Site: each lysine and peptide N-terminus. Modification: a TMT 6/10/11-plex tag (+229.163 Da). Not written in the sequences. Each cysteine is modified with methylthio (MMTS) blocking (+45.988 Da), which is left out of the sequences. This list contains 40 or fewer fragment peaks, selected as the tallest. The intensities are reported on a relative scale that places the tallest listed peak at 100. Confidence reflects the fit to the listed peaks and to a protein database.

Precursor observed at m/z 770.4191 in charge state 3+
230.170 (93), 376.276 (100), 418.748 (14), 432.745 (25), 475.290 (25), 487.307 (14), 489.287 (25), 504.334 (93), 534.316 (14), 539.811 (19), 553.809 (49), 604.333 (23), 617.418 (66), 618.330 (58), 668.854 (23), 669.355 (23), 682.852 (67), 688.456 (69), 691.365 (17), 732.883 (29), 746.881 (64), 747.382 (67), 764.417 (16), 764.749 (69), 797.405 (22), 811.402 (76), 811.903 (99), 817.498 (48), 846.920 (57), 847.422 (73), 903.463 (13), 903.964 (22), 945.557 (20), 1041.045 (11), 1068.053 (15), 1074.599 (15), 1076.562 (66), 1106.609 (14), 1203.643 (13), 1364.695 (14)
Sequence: CKQLEEEQQ[+0.9840]ALQK
Match probability: 98%
Chemical formula: C90[13C]12H172N21[15N]3O31S2; Error: -0.9 ppm; Share of listed intensity explained: 82%; Bonds covered: 10 of 12; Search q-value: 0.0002; Source protein: Tropomyosin beta chain (Tpm2, P58774); Position in protein: 36-48; Species: Mus musculus; Precursor neutral mass: 2308.235 Da
Fragment annotation:
230.170	cleaved tag
376.276	y1
432.745	b3++
487.307	y2-NH3
489.287	b4++
504.334	y2
553.809	b5++
617.418	y3
618.330	b6++
682.852	b7++
688.456	y4
746.881	b8++
747.382	b8++ M+1
764.417	parent-H2O+++
764.749	parent-NH3+++
811.402	b9++
811.903	b9++ M+1
817.498	y5
846.920	b10++
847.422	b10++ M+1
903.463	b11++
903.964	b11++ M+1
945.557	y6
1074.599	y7
1106.609	b5
1203.643	y8
1364.695	b7

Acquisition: organism=Mus musculus. Recorded for this sample: strain: C57BL/6J; material: quadriceps muscle; extract: TiO2 phosphopeptide enrichment (acetyl-lysine flow-through); sex: female; mixed groups: young, aged, aged + Corylin, pooled reference. Digestion: trypsin. The instrument in this experiment was Orbitrap Fusion Lumos.